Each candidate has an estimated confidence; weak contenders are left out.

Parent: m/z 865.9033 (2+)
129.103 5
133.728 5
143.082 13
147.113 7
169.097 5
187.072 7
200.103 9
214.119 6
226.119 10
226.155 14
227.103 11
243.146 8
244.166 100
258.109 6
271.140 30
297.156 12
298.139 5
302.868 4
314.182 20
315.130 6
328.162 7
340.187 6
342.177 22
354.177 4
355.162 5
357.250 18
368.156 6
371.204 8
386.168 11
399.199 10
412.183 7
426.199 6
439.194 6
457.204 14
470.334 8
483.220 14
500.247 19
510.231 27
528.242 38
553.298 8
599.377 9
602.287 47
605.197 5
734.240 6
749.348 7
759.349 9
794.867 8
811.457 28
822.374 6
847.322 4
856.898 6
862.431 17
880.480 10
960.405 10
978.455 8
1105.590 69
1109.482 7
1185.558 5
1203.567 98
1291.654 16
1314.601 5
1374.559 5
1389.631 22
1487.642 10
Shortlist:
#1 AAAGAGEPQS[Phospho]PDELLPK	confident
Monoisotopic mass: 1729.7924 Da
Source protein: Mitochondrial import receptor subunit TOM22 homolog (TOMM22, Q9NS69)
Location: 6-22
Taxon: Homo sapiens
Observed mass: 1729.792 Da
Peptide ends: one end was not made by the enzyme
Order not fixed by the main ion series: P8-Q9, P11-D12
Labelled peaks:
y1-H2O: 129.103
b2: 143.082
y1: 147.113
int. GE: 187.072
int. AAG: 200.103
b3: 214.119
int. PQ: 226.119
y2-H2O: 226.155
int. EP: 227.103
a4: 243.146
y2: 244.166
int. AGE: 258.109
b4: 271.140
a5: 314.182
int. GAGE: 315.130
b5: 342.177
int. EPQ: 355.162
y3: 357.250
a6: 371.204
b6: 399.199
int. GEPQ: 412.183
y4: 470.334
a7: 500.247
b7-H2O: 510.231
b7: 528.242
y10-H3PO4(2+): 553.298
y5: 599.377
y10(2+): 602.287
int. PQS[Phospho]PD: 605.197
int. PQS[Phospho]PDE: 734.240
y14(2+): 759.349
y15(2+): 794.867
y7: 811.457
b10-H3PO4: 822.374
parent-H2O(2+): 856.898
y8-H3PO4: 880.480
y8: 978.455
y10-H3PO4: 1105.590
y10-H2O: 1185.558
y10: 1203.567
y12-H3PO4: 1291.654
y11-H2O: 1314.601
b14: 1374.559
y12: 1389.631
b15: 1487.642

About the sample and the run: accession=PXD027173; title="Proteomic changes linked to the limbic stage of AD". The specimen is from Homo sapiens. The proteins underwent trypsin digestion. The measurements used Q Exactive HF as the mass spectrometer and HCD for fragmentation.